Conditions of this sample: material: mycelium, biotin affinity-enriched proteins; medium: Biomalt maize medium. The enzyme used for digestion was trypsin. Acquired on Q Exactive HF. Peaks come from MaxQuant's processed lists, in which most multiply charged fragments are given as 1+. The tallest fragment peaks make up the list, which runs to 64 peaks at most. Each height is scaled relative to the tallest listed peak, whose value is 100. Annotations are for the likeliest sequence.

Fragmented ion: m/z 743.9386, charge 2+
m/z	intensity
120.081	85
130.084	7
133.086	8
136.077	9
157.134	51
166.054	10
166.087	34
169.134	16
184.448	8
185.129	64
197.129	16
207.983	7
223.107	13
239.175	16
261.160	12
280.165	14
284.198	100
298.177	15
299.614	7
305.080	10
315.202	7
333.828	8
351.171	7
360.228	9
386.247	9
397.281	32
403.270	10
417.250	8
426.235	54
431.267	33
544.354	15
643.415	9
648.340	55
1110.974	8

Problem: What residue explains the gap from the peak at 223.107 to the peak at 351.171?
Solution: That is a gap of 128.064, so it matches glutamine (Q) (residue mass 128.059).

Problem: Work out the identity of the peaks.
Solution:
  166.09 y1
  223.11 y2
  351.17 y3
  648.34 y6
  185.13 b2
  284.20 b3
  397.28 b4
  544.35 b5
  643.42 b6
  157.13 a2
  169.13 int VP-CO
  197.13 int VP
  261.16 int IF
  280.17 int PSL-H2O
  298.18 int PSL
  360.23 int VIF
  426.24 int PSLQ
  120.08 F immonium

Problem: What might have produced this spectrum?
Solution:
1) AIVIFVPVPSLQGF (very strong, 99%)